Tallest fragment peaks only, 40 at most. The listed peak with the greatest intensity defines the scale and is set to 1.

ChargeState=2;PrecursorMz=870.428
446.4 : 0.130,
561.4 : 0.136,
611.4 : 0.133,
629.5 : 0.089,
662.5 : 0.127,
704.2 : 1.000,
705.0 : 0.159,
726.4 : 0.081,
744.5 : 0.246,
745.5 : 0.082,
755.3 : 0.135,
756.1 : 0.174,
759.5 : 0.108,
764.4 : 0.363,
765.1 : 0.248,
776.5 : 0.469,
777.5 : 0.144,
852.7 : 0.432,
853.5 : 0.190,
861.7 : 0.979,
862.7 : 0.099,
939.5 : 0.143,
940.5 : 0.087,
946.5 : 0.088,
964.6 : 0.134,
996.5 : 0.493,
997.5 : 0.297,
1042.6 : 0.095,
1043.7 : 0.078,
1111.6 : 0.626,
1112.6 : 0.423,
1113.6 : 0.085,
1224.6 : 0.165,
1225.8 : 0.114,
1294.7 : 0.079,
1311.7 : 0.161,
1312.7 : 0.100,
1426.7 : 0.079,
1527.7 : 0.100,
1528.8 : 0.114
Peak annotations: 446.4: y3 +WLK, 561.4: y4 +D, 662.5: y5 +T, 776.5: y6 +N, 939.5: y7 +Y, 996.5: y8 +G, 1111.6: y9 +D, 1224.6: y10 +L, 1311.7: y11 +S, 1426.7: y12 +D, 1527.7: y13 +T, 764.4: y13^2, 629.5: b6, 744.5: b7 +D, 964.6: b9 +GY, 759.5: y6-17, 611.4: b6-18, 726.4: b7-18, 946.5: b9-18, 861.7: parent-18^2, 745.5: b7 iso1, 777.5: y6 iso1, 940.5: y7 iso1, 997.5: y8 iso1, 1112.6: y9 iso1, 1225.8: y10 iso1, 1312.7: y11 iso1, 1528.8: y13 iso1
First choice: VLTDSLDGYNTDWLK
Match probability: 0.99
Elemental formula: C78H118N18O27
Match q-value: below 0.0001
Neutral mass: 1738.841 Da
Residues the ladder does not order: V1-L2, W13-K15

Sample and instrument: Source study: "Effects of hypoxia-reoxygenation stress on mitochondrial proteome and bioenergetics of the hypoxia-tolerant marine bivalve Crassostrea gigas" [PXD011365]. The sample was prepared from Magallana gigas. Experimental condition: material: gill mitochondria; extract: phosphoprotein-enriched mitochondrial proteins. Proteins were cut into peptides with trypsin. The fragment scans are low resolution (about ±0.5 m/z).